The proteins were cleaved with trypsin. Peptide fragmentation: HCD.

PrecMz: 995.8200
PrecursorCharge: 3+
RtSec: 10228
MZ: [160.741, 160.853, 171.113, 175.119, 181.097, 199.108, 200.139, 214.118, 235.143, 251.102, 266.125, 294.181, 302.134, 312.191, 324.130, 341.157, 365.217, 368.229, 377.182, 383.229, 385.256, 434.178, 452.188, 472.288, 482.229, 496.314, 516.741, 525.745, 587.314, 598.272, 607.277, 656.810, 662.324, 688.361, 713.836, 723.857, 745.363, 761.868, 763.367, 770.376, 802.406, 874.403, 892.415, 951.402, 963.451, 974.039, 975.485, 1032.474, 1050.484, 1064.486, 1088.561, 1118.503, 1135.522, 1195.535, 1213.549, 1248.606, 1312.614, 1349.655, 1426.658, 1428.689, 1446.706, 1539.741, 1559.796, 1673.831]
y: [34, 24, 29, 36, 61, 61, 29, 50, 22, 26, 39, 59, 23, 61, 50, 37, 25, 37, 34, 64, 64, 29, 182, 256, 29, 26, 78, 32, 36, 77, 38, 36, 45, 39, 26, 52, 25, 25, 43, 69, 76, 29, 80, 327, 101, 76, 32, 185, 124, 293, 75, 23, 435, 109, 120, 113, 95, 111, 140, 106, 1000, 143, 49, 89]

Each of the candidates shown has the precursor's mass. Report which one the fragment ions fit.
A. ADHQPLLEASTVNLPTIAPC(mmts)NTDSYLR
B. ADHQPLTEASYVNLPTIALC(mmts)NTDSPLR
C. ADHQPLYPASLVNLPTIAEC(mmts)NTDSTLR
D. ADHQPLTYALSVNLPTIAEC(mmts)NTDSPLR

B, i.e. ADHQPLTEASYVNLPTIALC(mmts)NTDSPLR.

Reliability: very high
Interpreted peaks: 171.113 PT-CO internal, 175.119 y_1, 181.097 PT-H2O internal, 199.108 PT internal, 214.118 VN internal, 251.102 SY internal, 266.125 HQ internal, 294.181 PLT-H2O internal, 302.134 TEA internal, 312.191 PLT internal, 324.130 b_3, 368.229 y_3-NH3, 377.182 YVN internal, 383.229 PTIA internal, 385.256 y_3, 434.178 b_4-H2O, 452.188 b_4, 472.288 y_4, 482.229 b_9^2, 496.314 PTIAL internal, 516.741 b_10-H2O^2, 525.745 b_10^2, 587.314 y_5, 598.272 b_11-H2O^2, 607.277 b_11^2, 656.810 b_12^2, 662.324 b_6, 688.361 y_6, 713.836 b_13^2, 723.857 y_13^2, 745.363 b_7-H2O, 761.868 b_14-NH3^2, 763.367 b_7, 770.376 b_14^2, 802.406 y_7, 874.403 b_8-H2O, 892.415 b_8, 951.402 y_8, 963.451 b_9, 1032.474 b_10-H2O, 1050.484 b_10, 1064.486 y_9, 1118.503 y_10-NH3, 1135.522 y_10, 1195.535 b_11-H2O, 1213.549 b_11, 1248.606 y_11, 1312.614 b_12, 1349.655 y_12, 1426.658 b_13, 1428.689 y_13-H2O, 1446.706 y_13, 1539.741 b_14, 1559.796 y_14, 1673.831 y_15